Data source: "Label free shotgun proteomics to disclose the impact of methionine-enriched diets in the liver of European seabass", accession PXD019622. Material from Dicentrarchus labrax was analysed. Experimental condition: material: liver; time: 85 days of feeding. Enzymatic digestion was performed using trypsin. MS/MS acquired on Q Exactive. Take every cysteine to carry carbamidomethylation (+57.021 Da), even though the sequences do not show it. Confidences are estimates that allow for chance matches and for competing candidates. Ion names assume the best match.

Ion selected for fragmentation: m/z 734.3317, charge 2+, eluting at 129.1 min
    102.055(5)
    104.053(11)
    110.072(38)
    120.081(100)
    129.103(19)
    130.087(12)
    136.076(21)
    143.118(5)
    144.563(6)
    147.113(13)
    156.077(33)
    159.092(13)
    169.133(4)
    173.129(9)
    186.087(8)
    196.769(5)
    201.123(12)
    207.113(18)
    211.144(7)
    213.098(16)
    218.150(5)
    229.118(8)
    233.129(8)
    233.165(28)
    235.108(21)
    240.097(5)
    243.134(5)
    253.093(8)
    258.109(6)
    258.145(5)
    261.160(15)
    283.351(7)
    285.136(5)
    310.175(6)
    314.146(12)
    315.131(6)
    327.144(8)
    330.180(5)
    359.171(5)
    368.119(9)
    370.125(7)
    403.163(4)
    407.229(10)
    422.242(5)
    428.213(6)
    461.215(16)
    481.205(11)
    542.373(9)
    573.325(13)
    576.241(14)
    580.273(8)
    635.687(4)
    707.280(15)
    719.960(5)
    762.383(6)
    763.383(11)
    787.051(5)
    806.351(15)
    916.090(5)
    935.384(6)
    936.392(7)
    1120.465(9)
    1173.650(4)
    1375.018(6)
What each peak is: 156.08 = y1, 213.10 = y2, 314.15 = y3, 461.22 = y4, 576.24 = y5, 707.28 = y6, 806.35 = y7, 1120.47 = y10, 235.11 = b2, 330.18 = b3-H2O, 207.11 = a2, 173.13 = int SL-CO, 186.09 = int GQ, 201.12 = int SL, 229.12 = int EV, 240.10 = int QE-H2O, 258.11 = int QE, 258.15 = int SLG, 315.13 = int GQE, 428.21 = int LGQE, 102.06 = imm. E, 104.05 = imm. M, 110.07 = imm. H, 120.08 = imm. F
First choice: FSLGQEVMDFTGH
Conf.: 99%
Chemical formula: C65H94N16O21S
Intensity explained: 53%
Bond coverage: 9 of 12
Observed mass: 1466.649 Da
Specificity: one end was not made by the enzyme
Order not shown by the fragments: F1-S2, G4-E6